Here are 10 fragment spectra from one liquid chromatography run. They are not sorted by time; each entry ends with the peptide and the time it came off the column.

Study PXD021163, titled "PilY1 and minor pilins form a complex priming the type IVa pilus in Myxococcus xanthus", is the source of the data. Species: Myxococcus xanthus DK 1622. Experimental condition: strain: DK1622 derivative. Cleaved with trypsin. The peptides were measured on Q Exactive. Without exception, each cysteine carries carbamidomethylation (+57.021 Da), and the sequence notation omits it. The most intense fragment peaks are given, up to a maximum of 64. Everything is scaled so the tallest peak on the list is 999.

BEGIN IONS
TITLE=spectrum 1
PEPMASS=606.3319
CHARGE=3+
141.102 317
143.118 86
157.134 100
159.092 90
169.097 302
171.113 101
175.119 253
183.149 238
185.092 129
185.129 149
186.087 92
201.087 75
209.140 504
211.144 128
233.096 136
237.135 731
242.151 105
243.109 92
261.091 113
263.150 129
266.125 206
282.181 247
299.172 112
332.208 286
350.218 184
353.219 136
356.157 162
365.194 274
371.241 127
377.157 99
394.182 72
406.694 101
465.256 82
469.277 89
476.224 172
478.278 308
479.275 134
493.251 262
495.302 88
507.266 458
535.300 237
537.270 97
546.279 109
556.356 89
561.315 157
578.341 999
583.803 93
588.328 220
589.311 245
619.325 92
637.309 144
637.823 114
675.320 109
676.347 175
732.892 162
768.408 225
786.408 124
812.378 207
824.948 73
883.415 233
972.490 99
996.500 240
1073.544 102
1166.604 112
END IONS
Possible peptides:
1. APLAINAGIIAHEYAHR: 0.99
Marked peaks: a(2) (141.10) | b(2) (169.10) | y(1) (175.12) | AGI internal (242.15) | NAG internal (243.11) | b(3) (282.18) | AIN internal (299.17) | b(4) (353.22) | y(6)++ (406.69) | y(4) (546.28) | y(10)++ (583.80) | y(11)++ (619.33) | y(5) (675.32) | y(12)++ (676.35) | y(13)++ (732.89) | y(14)++ (768.41) | y(6) (812.38) | y(15)++ (824.95) | y(7) (883.42) | y(8) (996.50) | y(10) (1166.60)
RT (min): 38.8

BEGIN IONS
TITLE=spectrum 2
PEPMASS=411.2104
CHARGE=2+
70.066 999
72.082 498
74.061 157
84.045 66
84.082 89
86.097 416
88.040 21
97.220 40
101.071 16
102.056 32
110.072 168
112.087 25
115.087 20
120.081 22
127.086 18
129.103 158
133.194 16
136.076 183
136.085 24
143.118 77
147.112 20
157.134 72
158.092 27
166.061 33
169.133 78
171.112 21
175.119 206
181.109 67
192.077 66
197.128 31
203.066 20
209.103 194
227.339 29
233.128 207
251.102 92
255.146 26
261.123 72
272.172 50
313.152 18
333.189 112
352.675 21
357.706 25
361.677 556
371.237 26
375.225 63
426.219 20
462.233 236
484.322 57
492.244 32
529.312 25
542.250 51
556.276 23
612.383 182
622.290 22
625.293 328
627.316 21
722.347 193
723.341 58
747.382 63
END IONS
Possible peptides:
1. VPYEGTR: 0.99
Marked peaks: imm(P) (70.07) | imm(V) (72.08) | imm(T) (74.06) | imm(E-H2O) (84.05) | imm(E) (102.06) | imm(R-NH3) (112.09) | imm(Y) (136.08) | y(1)-NH3 (158.09) | a(2) (169.13) | y(1) (175.12) | b(2) (197.13) | PY-CO internal (233.13) | PY internal (261.12) | y(5)++ (313.15) | y(3) (333.19) | y(6)-H2O++ (352.68) | y(6)++ (361.68) | y(4) (462.23) | y(5) (625.29) | y(6) (722.35)
RT (min): 8.1

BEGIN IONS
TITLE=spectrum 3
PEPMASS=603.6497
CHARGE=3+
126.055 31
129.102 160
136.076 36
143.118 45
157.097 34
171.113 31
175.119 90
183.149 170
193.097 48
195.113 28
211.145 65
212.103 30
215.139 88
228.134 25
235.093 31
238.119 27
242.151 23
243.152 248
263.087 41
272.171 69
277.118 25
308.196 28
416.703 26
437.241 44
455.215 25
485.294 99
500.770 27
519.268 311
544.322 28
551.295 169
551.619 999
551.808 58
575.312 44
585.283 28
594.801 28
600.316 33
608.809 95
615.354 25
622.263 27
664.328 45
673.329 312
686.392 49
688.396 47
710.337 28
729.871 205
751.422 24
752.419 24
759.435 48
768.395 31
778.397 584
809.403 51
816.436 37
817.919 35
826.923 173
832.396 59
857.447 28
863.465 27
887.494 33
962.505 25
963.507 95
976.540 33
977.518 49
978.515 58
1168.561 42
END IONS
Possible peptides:
1. GVPPIEDTGVMLDGRPR: 0.99
Marked peaks: a(2) (129.10) | b(2) (157.10) | y(1) (175.12) | PI-CO internal (183.15) | PP internal (195.11) | PI internal (211.15) | y(4)++ (243.15) | y(2) (272.17) | PPI internal (308.20) | PPIE internal (437.24) | PIED internal (455.22) | y(4) (485.29) | y(9)++ (500.77) | y(14)+++ (519.27) | y(10)++ (551.30) | y(15)+++ (551.62) | y(5) (600.32) | y(11)++ (608.81) | y(12)-H2O++ (664.33) | y(12)++ (673.33) | y(13)++ (729.87) | y(14)++ (778.40) | b(8) (809.40) | b(16)++ (817.92) | y(15)++ (826.92)
RT (min): 38.3

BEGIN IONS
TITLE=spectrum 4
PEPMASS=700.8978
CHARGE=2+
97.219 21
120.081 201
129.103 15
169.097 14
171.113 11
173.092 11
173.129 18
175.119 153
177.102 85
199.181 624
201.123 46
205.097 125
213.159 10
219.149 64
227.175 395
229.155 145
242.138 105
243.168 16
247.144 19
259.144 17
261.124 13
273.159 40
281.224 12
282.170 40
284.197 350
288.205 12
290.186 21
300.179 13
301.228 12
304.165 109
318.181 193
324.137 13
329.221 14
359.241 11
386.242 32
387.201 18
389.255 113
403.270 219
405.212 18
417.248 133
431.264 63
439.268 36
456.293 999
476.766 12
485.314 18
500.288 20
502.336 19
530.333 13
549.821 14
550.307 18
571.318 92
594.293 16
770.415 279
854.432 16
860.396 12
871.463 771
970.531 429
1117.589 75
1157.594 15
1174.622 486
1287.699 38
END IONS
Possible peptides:
1. ILGFVTAQDPALR: 0.99
Marked peaks: imm(F) (120.08) | PA internal (169.10) | LG internal (171.11) | TA internal (173.09) | VT-CO internal (173.13) | y(1) (175.12) | GF-CO internal (177.10) | a(2) (199.18) | VT internal (201.12) | GF internal (205.10) | FV-CO internal (219.15) | b(2) (227.18) | FV internal (247.14) | b(3) (284.20) | y(2) (288.21) | GFV internal (304.17) | LGF internal (318.18) | y(3) (359.24) | a(4) (403.27) | GFVT internal (405.21) | LGFV internal (417.25) | b(4) (431.26) | y(4)-NH3 (439.27) | y(4) (456.29) | y(9)-H2O++ (476.77) | a(5) (502.34) | b(5) (530.33) | y(5) (571.32) | y(7) (770.42) | y(8)-NH3 (854.43) | y(8) (871.46) | y(9) (970.53) | y(10) (1117.59) | y(11)-NH3 (1157.59) | y(11) (1174.62) | y(12) (1287.70)
RT (min): 48.2

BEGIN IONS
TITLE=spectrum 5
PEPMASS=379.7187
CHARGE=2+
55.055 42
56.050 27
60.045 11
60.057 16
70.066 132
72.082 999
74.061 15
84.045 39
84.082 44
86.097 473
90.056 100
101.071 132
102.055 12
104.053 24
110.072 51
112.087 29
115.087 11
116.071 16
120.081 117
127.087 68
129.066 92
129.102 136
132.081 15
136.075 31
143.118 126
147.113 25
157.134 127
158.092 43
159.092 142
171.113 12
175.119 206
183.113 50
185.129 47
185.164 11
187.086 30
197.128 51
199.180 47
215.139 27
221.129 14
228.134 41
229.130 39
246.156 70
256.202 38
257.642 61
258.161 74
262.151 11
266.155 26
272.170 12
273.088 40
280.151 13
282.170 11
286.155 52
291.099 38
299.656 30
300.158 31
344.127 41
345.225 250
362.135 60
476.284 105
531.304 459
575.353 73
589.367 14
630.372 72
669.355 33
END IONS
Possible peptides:
1. GAVWVAR: 0.99
Marked peaks: imm(V) (72.08) | a(2) (101.07) | imm(R-NH3) (112.09) | b(2) (129.07) | AV-CO internal (143.12) | y(1)-NH3 (158.09) | imm(W) (159.09) | AV internal (171.11) | y(1) (175.12) | b(3) (228.13) | y(2)-NH3 (229.13) | y(2) (246.16) | y(4)-NH3++ (257.64) | VW-CO internal (258.16) | y(4)++ (266.16) | VW internal (286.16) | y(3) (345.23) | y(4) (531.30) | y(5) (630.37)
RT (min): 21.5

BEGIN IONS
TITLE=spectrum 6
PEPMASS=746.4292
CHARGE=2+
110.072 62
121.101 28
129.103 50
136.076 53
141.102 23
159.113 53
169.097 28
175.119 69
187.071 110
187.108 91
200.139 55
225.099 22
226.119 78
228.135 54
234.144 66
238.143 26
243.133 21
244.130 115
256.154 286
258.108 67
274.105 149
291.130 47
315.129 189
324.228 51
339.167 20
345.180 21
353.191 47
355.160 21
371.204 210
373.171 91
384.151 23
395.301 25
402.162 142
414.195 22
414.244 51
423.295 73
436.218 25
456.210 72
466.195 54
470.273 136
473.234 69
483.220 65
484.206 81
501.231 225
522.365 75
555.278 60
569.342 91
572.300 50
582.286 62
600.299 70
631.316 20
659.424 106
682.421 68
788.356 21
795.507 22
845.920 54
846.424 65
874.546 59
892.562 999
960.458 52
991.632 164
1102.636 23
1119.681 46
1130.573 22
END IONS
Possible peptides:
1. VSGEQVPLLVVHSK: 0.99
Marked peaks: imm(H) (110.07) | y(1)-H2O (129.10) | a(2) (159.11) | b(2)-H2O (169.10) | GE internal (187.07) | b(2) (187.11) | QV-CO internal (200.14) | HS internal (225.10) | b(3)-H2O (226.12) | QV internal (228.14) | y(2) (234.14) | b(3) (244.13) | EQ internal (258.11) | SGE internal (274.11) | GEQ internal (315.13) | PLL internal (324.23) | a(4) (345.18) | y(3)-H2O (353.19) | b(4)-H2O (355.16) | y(3) (371.20) | b(4) (373.17) | SGEQ internal (402.16) | VPLL internal (423.30) | y(4) (470.27) | a(5) (473.23) | b(5)-H2O (483.22) | b(5)-NH3 (484.21) | b(5) (501.23) | PLLVV internal (522.37) | y(5) (569.34) | b(6)-H2O (582.29) | b(6) (600.30) | PLLVVH internal (659.42) | y(6) (682.42) | y(7) (795.51) | y(8)-H2O (874.55) | y(8) (892.56) | y(9) (991.63) | y(10) (1119.68)
RT (min): 35.0

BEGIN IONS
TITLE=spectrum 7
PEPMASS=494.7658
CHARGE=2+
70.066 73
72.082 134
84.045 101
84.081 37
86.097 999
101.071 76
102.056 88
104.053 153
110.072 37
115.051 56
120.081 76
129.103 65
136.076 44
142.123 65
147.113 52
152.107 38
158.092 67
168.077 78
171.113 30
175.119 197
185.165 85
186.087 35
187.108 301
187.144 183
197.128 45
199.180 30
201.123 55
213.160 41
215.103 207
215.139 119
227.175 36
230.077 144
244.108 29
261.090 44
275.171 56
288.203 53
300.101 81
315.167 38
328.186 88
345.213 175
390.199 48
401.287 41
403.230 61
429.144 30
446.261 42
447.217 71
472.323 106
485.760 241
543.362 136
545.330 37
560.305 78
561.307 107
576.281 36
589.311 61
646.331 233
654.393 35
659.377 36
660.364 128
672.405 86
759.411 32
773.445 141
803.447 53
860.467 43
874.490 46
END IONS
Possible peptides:
1. QGMEAAILR: 0.99
Marked peaks: imm(E-H2O) (84.05) | imm(L/I) (86.10) | a(1) (101.07) | imm(E) (102.06) | imm(M) (104.05) | a(2) (158.09) | b(2)-H2O (168.08) | y(1) (175.12) | b(2) (186.09) | IL-CO internal (199.18) | IL internal (227.18) | ME internal (261.09) | y(2) (288.20) | b(3)-NH3 (300.10) | y(3) (401.29) | b(4)-NH3 (429.14) | y(4) (472.32) | precursor-H2O++ (485.76) | y(5) (543.36) | y(6)-H2O (654.39) | y(6) (672.41) | y(7) (803.45) | y(8) (860.47)
Apparently also in the isolation window: DVLVIGDGAK/2 at m/z 493.78, with y(1) (147.11) | b(2) (215.10) | y(3) (275.17) | b(3) (328.19) | y(4) (390.20) | y(5) (447.22) | y(6) (560.31) | y(7) (659.38)
RT (min): 29.6

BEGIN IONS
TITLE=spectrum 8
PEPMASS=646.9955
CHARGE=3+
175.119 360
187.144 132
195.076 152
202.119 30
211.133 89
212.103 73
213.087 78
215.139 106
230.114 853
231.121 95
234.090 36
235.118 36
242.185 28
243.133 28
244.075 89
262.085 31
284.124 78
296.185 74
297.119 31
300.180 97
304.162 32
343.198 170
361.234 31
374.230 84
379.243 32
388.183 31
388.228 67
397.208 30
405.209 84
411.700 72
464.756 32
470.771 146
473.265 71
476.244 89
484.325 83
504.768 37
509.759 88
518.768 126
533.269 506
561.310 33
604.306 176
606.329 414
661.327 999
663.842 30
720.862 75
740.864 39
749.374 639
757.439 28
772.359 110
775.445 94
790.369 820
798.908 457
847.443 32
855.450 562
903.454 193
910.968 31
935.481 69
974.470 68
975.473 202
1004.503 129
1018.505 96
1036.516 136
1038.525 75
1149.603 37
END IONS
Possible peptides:
1. IKHPDAICTLEGAGATER: 0.99
Marked peaks: y(1) (175.12) | TL-CO internal (187.14) | PD internal (213.09) | TL internal (215.14) | y(4)-NH3++ (230.11) | CT-CO internal (234.09) | HP internal (235.12) | b(2) (242.19) | LE internal (243.13) | CT-H2O internal (244.08) | CT internal (262.09) | PDA internal (284.12) | y(2) (304.16) | b(3)-H2O (361.23) | b(3) (379.24) | y(3)-NH3 (388.18) | b(7)++ (388.23) | PDAI internal (397.21) | y(3) (405.21) | y(4) (476.24) | b(9)-H2O++ (509.76) | b(9)++ (518.77) | y(5) (533.27) | y(6) (604.31) | y(7) (661.33) | b(7)-H2O (757.44) | y(8)-H2O (772.36) | b(7) (775.45) | y(8) (790.37) | y(9) (903.45) | b(8) (935.48) | y(10) (1004.50) | b(9)-H2O (1018.51) | b(9) (1036.52) | b(10) (1149.60)
RT (min): 22.7

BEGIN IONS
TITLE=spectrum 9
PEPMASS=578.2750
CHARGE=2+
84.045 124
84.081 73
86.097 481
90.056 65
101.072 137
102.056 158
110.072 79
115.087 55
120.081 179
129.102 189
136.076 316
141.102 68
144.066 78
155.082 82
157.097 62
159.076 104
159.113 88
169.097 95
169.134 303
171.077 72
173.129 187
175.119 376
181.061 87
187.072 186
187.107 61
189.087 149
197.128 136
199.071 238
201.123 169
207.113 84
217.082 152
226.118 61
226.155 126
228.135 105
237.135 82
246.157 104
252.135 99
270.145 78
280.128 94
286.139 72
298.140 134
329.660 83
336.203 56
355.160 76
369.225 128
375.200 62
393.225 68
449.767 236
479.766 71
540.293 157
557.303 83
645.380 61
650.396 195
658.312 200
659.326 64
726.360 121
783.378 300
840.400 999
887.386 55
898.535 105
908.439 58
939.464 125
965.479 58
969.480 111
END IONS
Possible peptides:
1. ESVGGGEFFAR: 0.99
Marked peaks: imm(E-H2O) (84.05) | a(1) (102.06) | imm(F) (120.08) | y(1) (175.12) | a(2) (189.09) | b(2)-H2O (199.07) | b(2) (217.08) | y(2) (246.16) | b(3)-H2O (298.14) | b(4)-H2O (355.16) | y(3) (393.23) | y(4) (540.29) | y(6) (726.36) | y(7) (783.38) | y(8) (840.40) | y(9) (939.46)
RT (min): 31.0

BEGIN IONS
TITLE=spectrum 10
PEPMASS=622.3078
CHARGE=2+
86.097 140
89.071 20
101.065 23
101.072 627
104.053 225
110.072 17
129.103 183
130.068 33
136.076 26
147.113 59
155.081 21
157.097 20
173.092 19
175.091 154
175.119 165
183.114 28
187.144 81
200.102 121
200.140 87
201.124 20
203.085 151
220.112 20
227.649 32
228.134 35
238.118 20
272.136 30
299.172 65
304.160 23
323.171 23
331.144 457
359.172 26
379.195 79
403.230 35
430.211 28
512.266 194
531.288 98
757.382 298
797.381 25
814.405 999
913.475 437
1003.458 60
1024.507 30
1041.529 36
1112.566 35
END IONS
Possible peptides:
1. MAQVGPEQVER: 0.99
Marked peaks: imm(Q) (101.07) | imm(M) (104.05) | VG-CO internal (129.10) | GP internal (155.08) | VG internal (157.10) | a(2) (175.09) | y(1) (175.12) | AQ internal (200.10) | QV-CO internal (200.14) | b(2) (203.09) | QV internal (228.13) | AQV internal (299.17) | y(2) (304.16) | b(3) (331.14) | y(6)++ (379.20) | y(3) (403.23) | b(4) (430.21) | y(9)-H2O++ (512.27) | y(4) (531.29) | y(6) (757.38) | y(7)-NH3 (797.38) | y(7) (814.41) | y(8) (913.48) | y(9)-NH3 (1024.51) | y(9) (1041.53) | y(10) (1112.57)
RT (min): 17.4